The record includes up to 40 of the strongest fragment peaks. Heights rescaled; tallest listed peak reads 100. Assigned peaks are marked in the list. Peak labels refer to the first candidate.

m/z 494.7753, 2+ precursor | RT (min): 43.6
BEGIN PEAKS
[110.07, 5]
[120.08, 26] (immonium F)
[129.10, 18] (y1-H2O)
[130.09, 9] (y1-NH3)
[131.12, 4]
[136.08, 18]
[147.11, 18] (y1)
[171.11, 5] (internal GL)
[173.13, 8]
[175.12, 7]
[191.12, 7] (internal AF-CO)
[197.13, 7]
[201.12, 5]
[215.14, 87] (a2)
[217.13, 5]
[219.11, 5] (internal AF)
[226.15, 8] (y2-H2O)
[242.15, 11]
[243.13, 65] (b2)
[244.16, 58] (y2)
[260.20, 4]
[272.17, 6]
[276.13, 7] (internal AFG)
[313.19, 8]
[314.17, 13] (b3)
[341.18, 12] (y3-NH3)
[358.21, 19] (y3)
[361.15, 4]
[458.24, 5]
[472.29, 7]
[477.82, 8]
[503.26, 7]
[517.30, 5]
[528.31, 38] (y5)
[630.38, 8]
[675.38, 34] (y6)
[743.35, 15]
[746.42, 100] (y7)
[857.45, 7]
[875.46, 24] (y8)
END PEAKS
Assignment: LQ[+0.9840]AFGLNPK (confident)
Precursor mass error: -2.9 ppm | Intensity explained: 79% | Protein's organism: Homo sapiens | Neutral mass: 987.536 Da | Residues the ladder does not order: G5-L6

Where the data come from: The material is from Homo sapiens. The enzyme used for digestion was trypsin. The experiment used HCD for fragmentation.